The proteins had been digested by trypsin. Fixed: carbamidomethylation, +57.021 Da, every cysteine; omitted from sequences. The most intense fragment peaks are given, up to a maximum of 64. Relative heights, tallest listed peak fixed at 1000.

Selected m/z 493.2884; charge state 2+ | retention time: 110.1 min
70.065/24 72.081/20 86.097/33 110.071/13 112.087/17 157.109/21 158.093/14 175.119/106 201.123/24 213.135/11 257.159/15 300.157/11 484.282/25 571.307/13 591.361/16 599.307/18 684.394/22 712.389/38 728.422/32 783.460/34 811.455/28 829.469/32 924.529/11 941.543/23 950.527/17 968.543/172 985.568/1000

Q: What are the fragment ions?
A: 175.119 -> y1+ +R, 591.361 -> y5+, 728.422 -> y6+ +H, 829.469 -> y7+ +T, 599.307 -> b5+, 300.157 -> b5++, 712.389 -> b6+ +L, 811.455 -> b7+ +V, 157.109 -> y1-H2O+, 158.093 -> y1-NH3+, 257.159 -> y2-NH3+, 571.307 -> a5+, 684.394 -> a6+, 783.460 -> a7+, 484.282 -> prec-H2O++, 985.568 -> prec+, 72.081 -> imm V, 86.097 -> imm L/I, 110.071 -> imm H, 112.087 -> imm R-NH3

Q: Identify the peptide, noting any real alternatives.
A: RTHGFLVR - secure

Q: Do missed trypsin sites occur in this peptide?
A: 1; cleavage was missed after R1.

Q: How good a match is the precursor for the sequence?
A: The expected m/z is 493.2881, making the error +0.5 ppm.

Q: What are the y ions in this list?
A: y1, y5, y6 and y7.

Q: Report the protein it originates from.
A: Large ribosomal subunit protein bL34 (rpmH, P66246, Helicobacter pylori), residues 14 to 21.